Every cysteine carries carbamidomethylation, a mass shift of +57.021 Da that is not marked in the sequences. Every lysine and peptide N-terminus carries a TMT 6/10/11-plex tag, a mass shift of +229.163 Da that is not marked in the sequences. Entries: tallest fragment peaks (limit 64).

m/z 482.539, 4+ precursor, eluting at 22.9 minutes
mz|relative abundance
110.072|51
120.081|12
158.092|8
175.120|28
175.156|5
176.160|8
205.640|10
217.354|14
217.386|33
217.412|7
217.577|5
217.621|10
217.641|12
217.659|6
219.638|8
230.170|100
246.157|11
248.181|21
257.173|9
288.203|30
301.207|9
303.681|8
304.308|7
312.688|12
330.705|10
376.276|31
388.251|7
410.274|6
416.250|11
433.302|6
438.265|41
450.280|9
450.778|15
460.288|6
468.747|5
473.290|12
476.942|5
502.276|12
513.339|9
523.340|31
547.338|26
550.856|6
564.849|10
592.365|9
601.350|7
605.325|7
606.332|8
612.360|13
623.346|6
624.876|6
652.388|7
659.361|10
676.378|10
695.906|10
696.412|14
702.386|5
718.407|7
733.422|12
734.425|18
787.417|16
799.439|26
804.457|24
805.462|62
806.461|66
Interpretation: AHVSFKPTVAQQR [almost certain]
Modified residues: only the fixed ones | Formula: C81[13C]8H145N23[15N]2O22 | Bond coverage: 9 of 12 | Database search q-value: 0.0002 | Taxon: Rattus norvegicus | Precursor neutral mass: 1926.127 Da
Annotated peaks: whole tag = 230.170, y12-NH3^2 = 805.462, immonium H = 110.072, b2 = 438.265, y1 = 175.120, y7 = 799.439, b11-NH3^2 = 804.457, y10^2 13C = 696.412, immonium F = 120.081, y4 = 502.276, b4^2 = 312.688, y10^2 = 695.906, b6^2 = 564.849, SFK internal = 592.365, b1 = 301.207, b2^2 = 219.638, y1-NH3 = 158.092, b4-H2O^2 = 303.681, y5 = 601.350, y9^2 = 652.388, a2 = 410.274, y6 = 702.386

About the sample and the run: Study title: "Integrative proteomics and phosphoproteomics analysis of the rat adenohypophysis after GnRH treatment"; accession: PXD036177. The sample was sourced from Rattus norvegicus. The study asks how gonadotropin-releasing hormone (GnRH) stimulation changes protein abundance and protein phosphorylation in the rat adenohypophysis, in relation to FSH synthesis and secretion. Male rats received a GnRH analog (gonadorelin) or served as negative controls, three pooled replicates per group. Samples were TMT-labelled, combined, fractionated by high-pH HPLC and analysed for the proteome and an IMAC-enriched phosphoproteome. Sample conditions: material: adenohypophysis; multiplexed conditions: negative control and GnRH (gonadorelin) treated. Protease used: trypsin. For these measurements the instrument was Q Exactive HF and fragmentation was done by HCD.